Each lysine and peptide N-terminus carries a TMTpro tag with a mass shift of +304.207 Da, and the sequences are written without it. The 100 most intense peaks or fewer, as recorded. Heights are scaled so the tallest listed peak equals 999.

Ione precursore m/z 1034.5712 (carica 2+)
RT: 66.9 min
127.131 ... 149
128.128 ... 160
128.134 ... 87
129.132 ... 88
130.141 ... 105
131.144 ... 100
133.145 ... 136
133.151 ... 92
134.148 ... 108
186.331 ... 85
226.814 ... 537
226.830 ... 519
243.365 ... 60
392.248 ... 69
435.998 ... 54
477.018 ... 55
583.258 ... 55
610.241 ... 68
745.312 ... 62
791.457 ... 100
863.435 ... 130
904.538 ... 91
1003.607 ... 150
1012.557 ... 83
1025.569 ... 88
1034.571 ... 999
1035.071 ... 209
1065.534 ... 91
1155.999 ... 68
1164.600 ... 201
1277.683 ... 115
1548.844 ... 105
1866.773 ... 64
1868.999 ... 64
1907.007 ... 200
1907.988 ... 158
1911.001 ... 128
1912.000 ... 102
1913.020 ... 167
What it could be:
* SQGTLLVTTPNYSNLR, 90%
Modified residues: only the fixed ones | Chemical formula: C84[13C]7H151N23[15N]2O29 | Cleavages seen: 6 of 15 | Protein match: Putative methyltransferase (Bd1701, Q6MMD4) | Location: 111-126 | Taxon: Bdellovibrio bacteriovorus | Observed mass: 2067.128 Da
Interpreted peaks: 127.131: reporter ion; 128.128: reporter ion; 128.134: reporter ion; 129.132: reporter ion; 130.141: reporter ion; 131.144: reporter ion; 133.145: reporter ion; 133.151: reporter ion; 134.148: reporter ion; 392.248: b1; 791.457: b5; 863.435: y7; 904.538: b6; 1003.607: b7; 1025.569: precursor-18^2+; 1034.571: precursor^2+; 1035.071: precursor^2+ isotope; 1065.534: y9; 1164.600: y10; 1277.683: y11; 1548.844: y14

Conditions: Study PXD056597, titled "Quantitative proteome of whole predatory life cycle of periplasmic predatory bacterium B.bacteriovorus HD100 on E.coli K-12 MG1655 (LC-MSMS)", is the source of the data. Material from Bdellovibrio bacteriovorus HD100 was analysed. The sample: strain: HD100 and K-12 MG1655; material: cell pellet; genotype: wild type; medium: Ca/HEPES buffer. Enzyme used for proteolysis: trypsin. Recorded on Orbitrap Fusion Lumos.